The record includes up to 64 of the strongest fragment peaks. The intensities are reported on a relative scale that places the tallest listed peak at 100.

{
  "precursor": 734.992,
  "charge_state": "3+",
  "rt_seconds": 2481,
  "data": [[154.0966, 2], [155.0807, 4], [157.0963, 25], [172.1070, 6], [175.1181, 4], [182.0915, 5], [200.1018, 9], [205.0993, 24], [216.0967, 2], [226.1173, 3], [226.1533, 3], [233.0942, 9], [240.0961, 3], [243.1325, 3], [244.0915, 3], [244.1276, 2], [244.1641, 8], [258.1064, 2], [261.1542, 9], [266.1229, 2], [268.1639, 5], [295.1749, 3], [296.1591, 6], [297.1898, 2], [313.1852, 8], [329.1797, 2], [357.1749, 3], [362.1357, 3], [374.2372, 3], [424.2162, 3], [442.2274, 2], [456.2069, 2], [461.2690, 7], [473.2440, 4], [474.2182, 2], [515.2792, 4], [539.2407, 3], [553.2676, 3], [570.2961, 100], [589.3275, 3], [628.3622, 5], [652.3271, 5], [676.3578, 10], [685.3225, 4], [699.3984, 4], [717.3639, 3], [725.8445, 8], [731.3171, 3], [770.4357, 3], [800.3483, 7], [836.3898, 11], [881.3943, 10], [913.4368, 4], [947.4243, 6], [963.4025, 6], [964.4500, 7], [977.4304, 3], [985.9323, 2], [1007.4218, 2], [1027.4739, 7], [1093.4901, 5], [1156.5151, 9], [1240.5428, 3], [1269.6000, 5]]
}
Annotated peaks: y2 +NK 261.1542 | y3 +L 374.2372 | y4 +S 461.2690 | y5 +Q 589.3275 | y6 +S 676.3578 | y7 +C[+57.0215] 836.3898 | y8 +Q 964.4500 | y9 +E 1093.4901 | y16++ 985.9323 | b2 +TM 233.0942 | b3 +E 362.1357 | b8 963.4025 | y2-NH3 244.1276 | y8-NH3 947.4243 | y8-NH3++ 474.2182 | y16-NH3++ 977.4304 | a2 205.0993 | internal-QSL 329.1797
Candidate peptides:
1. TMETKDEQFEQC[+57.0215]SQSLNK [near certain, 99%]
Modified residues: carbamidomethylation on C12 | Calculated mass: 2201.9569 Da | Share of listed intensity explained: 27% | Bonds covered: 11 of 17 | Source protein: Bridging integrator 2b (bin2b, A0A671V3D0) | Protein positions: 39-56 | Precursor neutral mass: 2201.954 Da | Order taken from the database: T1-M2, T4-Q8, N17-K18

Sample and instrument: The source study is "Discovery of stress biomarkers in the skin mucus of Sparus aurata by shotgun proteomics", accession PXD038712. Taxonomy: Sparus aurata. Sample details: material: skin mucus; treatment: hypoxia. Digestion of the proteins employed trypsin. Acquired on Q Exactive.